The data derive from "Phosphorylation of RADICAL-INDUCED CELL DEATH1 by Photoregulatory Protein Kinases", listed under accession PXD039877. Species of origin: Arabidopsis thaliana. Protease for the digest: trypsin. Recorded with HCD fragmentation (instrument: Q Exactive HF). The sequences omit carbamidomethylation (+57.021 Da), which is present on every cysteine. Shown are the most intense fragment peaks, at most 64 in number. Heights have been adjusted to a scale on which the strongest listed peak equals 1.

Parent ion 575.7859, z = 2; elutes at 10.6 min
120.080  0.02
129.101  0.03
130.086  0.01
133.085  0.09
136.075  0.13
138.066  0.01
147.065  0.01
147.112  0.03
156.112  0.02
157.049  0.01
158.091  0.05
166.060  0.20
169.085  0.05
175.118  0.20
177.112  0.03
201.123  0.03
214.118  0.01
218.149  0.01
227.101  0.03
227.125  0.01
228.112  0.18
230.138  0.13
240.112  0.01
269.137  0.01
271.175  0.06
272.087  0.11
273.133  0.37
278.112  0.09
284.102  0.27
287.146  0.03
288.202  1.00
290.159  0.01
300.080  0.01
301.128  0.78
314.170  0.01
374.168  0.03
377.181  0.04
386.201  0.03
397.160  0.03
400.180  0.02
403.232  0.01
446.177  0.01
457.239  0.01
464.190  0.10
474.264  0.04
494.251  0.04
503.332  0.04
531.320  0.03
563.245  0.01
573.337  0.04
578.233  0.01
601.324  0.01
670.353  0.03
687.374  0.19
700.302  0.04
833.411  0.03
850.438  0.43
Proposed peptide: YHYNVADIR 0.50 / YHYNVADLR 0.50
The I/L forms fit the peaks equally well.
Neutral mass: 1149.557 Da
Peak assignments, taking the likeliest candidate: 136.075 -> immonium Y, 158.091 -> y1-NH3+, 175.118 -> y1+, 214.118 -> internal-NV, 271.175 -> y2-NH3+, 273.133 -> a2+, 278.112 -> internal-YN, 288.202 -> y2+, 301.128 -> b2+, 377.181 -> internal-YNV, 386.201 -> y3-NH3+, 400.180 -> internal-NVAD, 403.232 -> y3+, 446.177 -> b3-H2O+, 457.239 -> y4-NH3+, 464.190 -> b3+, 474.264 -> y4+, 494.251 -> y8++, 573.337 -> y5+, 578.233 -> b4+, 670.353 -> y6-NH3+, 687.374 -> y6+, 833.411 -> y7-NH3+, 850.438 -> y7+